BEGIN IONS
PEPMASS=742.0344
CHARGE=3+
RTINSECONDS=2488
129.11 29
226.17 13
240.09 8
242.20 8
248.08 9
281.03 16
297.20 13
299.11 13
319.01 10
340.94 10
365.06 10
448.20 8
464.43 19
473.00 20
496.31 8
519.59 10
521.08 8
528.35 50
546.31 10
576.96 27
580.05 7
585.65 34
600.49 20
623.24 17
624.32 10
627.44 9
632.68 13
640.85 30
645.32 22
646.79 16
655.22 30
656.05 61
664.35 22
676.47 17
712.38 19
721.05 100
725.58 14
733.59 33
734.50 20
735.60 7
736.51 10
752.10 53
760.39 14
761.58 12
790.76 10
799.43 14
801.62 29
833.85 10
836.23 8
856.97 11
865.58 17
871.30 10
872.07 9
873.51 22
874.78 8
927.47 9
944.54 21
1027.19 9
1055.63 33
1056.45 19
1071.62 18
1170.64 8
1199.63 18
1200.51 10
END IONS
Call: unknown

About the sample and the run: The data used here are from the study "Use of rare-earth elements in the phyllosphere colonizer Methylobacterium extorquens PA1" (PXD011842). The sample was sourced from Methylorubrum extorquens PA1. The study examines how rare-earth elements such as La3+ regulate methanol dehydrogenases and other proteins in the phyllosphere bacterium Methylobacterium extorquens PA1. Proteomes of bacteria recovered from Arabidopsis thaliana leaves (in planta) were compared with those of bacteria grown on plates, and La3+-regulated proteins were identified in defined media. The sample: strain: PA1; material: bacterial cells. Proteins were proteolysed with trypsin. Instrument: Orbitrap Fusion, HCD. Low-resolution MS/MS; allow 0.5 m/z on fragment masses.